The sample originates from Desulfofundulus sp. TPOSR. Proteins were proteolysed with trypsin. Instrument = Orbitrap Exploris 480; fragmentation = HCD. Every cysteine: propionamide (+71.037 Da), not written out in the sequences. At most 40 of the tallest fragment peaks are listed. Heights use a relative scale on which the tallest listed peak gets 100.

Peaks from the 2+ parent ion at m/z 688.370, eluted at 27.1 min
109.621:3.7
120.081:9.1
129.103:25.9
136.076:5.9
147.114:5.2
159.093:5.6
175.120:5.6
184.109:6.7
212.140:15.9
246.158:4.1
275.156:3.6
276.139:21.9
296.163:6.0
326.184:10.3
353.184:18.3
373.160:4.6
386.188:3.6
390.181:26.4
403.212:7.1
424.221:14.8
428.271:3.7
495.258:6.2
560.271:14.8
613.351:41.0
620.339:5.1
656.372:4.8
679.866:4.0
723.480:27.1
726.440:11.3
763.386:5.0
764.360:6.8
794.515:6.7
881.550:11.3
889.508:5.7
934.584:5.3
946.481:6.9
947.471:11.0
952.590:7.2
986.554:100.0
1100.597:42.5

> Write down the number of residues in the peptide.
Residue count: 11.

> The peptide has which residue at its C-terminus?
R, arginine.

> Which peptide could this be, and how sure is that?
- M(ox)KNPYLPLPMR | 0.99

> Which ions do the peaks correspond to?
986.554 (y8) | 1100.597 (y9) | 613.351 (y5) | 390.181 (b3) | 276.139 (b2) | 212.140 (b2-CH4SO) | 726.440 (y6) | 326.184 (b3-CH4SO) | 403.212 (y3) | 136.076 (immonium Y) | 889.508 (y7) | 175.120 (y1) | 763.386 (b6) | 656.372 (precursor-CH4SO²⁺) | 373.160 (b3-NH3) | 386.188 (y3-NH3)

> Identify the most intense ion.
What appears at m/z 986.554 is y8, namely the last 8 residues (PYLPLPMR), charge 1+.

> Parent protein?
NAD(P)H-flavin reductase (SAMN02745219_00969, A0A1M6DM10, Desulfofundulus thermosubterraneus), residues 1 to 11.